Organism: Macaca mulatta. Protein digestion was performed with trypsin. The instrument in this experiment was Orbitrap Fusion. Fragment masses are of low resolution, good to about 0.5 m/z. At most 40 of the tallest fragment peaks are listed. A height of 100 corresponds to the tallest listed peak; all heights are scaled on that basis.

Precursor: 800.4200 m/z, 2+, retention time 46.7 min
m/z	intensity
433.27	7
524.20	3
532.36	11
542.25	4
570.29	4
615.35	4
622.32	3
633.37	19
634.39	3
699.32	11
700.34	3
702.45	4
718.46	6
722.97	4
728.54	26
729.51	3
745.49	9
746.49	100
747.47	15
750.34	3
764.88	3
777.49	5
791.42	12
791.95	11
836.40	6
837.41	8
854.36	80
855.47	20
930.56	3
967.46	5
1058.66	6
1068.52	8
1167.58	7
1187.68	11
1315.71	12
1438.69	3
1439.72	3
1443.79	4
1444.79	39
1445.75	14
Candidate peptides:
- [TMTpro]-QVTIPSQEQEH	high
Intensity explained: 85%
Bond coverage: 9 of 10
Peaks accounted for: [(433.27, "b1"), (524.20, "y4-H2O"), (532.36, "b2"), (542.25, "y4"), (615.35, "b3-H2O"), (633.37, "b3"), (634.39, "b3 isotope"), (718.46, "a4"), (728.54, "b4-H2O"), (746.49, "b4"), (747.47, "b4 isotope"), (791.42, "parent-H2O²⁺"), (836.40, "y7-H2O"), (837.41, "y7-NH3"), (854.36, "y7"), (855.47, "y7 isotope"), (930.56, "b6"), (967.46, "y8"), (1058.66, "b7"), (1068.52, "y9"), (1167.58, "y10"), (1187.68, "b8"), (1315.71, "b9"), (1444.79, "b10"), (1445.75, "b10 isotope")]